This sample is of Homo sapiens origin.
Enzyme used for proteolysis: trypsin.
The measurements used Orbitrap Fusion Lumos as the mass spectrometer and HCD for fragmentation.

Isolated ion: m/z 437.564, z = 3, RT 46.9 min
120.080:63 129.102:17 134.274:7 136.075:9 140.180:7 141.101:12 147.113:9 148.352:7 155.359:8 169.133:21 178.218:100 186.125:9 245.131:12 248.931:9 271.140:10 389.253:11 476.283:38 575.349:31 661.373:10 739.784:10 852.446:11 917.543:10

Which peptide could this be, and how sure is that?
1. LMENTFVSK[+114.0429]K (near certain, 99%)

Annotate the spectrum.
120.080 (imm(F)), 129.102 (y1-H2O), 147.113 (y1), 245.131 (b2), 389.253 (y2), 476.283 (y3), 575.349 (y4)

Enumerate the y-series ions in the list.
y1, y2, y3 and y4.